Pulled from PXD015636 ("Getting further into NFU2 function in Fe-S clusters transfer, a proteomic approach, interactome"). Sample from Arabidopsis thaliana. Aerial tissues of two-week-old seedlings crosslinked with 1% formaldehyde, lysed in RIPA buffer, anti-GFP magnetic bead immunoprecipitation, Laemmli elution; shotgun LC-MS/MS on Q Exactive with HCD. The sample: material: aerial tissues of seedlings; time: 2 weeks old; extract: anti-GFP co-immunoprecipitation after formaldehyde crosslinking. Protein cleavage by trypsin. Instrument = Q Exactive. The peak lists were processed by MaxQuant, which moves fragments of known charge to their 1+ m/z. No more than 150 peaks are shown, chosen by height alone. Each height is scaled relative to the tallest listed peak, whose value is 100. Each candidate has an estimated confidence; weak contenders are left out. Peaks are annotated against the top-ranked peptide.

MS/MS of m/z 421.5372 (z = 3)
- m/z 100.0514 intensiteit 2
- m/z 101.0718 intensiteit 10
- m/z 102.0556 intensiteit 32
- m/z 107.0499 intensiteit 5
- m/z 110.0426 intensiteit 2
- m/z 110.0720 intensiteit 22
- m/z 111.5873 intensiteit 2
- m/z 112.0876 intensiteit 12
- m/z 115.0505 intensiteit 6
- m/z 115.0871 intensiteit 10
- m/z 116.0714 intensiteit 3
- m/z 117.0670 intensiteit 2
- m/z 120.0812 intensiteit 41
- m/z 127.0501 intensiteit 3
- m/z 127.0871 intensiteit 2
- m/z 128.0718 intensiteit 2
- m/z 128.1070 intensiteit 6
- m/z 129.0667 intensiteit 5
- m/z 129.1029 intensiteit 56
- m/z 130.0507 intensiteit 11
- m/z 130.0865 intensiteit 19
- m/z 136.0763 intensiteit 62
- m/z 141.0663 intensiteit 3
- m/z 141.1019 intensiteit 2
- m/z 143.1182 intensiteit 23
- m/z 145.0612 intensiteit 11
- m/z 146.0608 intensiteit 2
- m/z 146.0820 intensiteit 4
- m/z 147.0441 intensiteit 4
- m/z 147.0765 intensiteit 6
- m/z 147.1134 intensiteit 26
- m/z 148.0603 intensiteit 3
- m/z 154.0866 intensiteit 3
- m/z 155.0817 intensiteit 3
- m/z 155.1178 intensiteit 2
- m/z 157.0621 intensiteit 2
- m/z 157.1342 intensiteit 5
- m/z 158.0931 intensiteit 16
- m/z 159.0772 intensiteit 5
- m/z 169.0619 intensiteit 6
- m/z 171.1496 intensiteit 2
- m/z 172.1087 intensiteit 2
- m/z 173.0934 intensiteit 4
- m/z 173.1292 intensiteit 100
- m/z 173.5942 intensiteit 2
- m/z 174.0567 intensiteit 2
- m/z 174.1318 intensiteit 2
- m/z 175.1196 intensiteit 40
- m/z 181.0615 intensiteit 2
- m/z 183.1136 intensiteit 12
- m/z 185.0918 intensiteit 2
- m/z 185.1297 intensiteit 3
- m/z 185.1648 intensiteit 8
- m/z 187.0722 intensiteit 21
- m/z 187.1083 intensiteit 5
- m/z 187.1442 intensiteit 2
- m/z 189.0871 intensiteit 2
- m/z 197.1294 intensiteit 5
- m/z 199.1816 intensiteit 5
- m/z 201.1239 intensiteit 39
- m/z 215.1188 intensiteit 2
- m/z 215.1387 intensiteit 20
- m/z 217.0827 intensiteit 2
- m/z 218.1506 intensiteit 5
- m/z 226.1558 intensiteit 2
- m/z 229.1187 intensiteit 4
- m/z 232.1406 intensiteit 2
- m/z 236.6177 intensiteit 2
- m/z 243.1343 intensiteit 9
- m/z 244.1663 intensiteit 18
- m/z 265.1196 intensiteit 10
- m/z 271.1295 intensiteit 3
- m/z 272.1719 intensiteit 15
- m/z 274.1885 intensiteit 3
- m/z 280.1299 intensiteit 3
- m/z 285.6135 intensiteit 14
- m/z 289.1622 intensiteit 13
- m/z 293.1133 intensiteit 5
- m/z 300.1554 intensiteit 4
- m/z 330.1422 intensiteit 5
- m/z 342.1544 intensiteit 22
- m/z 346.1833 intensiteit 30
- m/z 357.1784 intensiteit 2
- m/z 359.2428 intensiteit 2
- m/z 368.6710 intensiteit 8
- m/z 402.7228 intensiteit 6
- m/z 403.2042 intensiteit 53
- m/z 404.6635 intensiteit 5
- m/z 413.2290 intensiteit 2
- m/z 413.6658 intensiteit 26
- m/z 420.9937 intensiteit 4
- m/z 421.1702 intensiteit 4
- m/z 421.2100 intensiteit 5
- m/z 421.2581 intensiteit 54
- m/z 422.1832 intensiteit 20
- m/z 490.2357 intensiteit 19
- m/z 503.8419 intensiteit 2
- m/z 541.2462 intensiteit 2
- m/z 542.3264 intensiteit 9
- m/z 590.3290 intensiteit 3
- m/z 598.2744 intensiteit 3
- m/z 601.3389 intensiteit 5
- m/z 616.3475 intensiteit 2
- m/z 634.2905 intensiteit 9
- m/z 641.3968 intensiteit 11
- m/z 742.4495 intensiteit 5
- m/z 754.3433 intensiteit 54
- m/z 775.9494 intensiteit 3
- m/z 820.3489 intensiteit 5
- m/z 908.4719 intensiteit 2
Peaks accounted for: 175.1196 -> y1 +R, 232.1406 -> y2 +G, 289.1622 -> y3 +G, 346.1833 -> y4 +G, 403.2042 -> y5 +G, 490.2357 -> y6 +S, 634.2905 -> y8 +GS, 820.3489 -> y10 +GE, 201.1239 -> b2 +SL, 158.0931 -> y1-17, 236.6177 -> y6-18(2+), 280.1299 -> y7-18(2+), 183.1136 -> b2-18, 173.1292 -> a2, 300.1554 -> LEG internal, 102.0556 -> imm E, 112.0876 -> imm R-17, 174.1318 -> a2 M+1
Peptide call: SLLEGEGSSGGGGR
Assignment confidence: 99%
Chemical formula: C49H83N17O22 | Theoretical neutral mass: 1261.5899 Da | Bond coverage: 9 of 13 | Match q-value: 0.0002 | Source protein: Keratin, type I cytoskeletal 10 (KRT10, P13645) | Neutral mass: 1261.590 Da | Residues whose order the peaks leave open: S1-L2, L3-E4, G5-E6, G7-S8